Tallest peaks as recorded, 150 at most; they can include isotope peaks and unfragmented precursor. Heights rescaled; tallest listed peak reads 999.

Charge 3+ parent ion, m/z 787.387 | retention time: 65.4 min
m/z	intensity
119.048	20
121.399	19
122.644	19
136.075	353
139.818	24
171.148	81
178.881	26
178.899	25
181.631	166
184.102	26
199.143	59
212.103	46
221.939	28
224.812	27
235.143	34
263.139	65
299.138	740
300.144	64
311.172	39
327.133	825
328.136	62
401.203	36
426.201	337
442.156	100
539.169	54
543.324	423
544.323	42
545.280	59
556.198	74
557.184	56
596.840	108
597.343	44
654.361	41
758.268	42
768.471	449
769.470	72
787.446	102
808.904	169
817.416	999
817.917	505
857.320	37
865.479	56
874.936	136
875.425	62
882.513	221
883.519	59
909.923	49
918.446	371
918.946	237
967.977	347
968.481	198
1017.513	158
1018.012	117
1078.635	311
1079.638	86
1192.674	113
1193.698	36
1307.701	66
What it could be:
- YYVVSDPNDDNPVNPKPGTLR (0.99)
Modifications: none
Formula: C104H158N28O35
Explained intensity: 91%
Cleavages seen: 11 of 20
Observed mass: 2359.139 Da
Fragment assignments: 543.32 = y5 | 768.47 = y7 | 882.51 = y8 | 1078.64 = y10 | 1192.67 = y11 | 596.84 = y11(2+) | 1307.70 = y12 | 654.36 = y12(2+) | 817.42 = y15(2+) | 874.94 = y16(2+) | 918.45 = y17(2+) | 967.98 = y18(2+) | 1017.51 = y19(2+) | 327.13 = b2 | 426.20 = b3 | 865.48 = y8-17 | 808.90 = y15-17(2+) | 909.92 = y17-17(2+) | 299.14 = a2 | 171.15 = int VV-28 | 199.14 = int VV | 212.10 = int PN | 235.14 = int YV-28 | 263.14 = int YV | 311.17 = int NPV | 401.20 = int VVSD | 442.16 = int DPND | 556.20 = int PNDDN | 136.08 = Y immonium | 300.14 = a2 iso1 | 328.14 = b2 iso1 | 544.32 = y5 iso1 | 597.34 = y11(2+) iso1 | 769.47 = y7 iso1 | 817.92 = y15(2+) iso1 | 883.52 = y8 iso1 | 918.95 = y17(2+) iso1 | 968.48 = y18(2+) iso1 | 1018.01 = y19(2+) iso1 | 1079.64 = y10 iso1

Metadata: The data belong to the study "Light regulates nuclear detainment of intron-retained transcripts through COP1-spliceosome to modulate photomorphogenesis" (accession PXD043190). The sample under study is from Arabidopsis thaliana. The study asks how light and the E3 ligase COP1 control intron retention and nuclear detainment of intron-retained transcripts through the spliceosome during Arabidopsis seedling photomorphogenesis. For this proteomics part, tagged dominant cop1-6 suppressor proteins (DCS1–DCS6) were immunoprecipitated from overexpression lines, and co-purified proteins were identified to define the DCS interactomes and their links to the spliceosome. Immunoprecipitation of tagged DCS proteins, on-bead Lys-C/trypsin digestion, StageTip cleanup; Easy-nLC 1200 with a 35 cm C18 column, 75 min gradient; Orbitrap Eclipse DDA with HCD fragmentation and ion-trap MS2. The sample: genotype: DCS1 overexpression (YFP tag); treatment: immunoprecipitation bait DCS1 (YFP tag). Proteins were proteolysed with trypsin. Fragment ions were generated by HCD.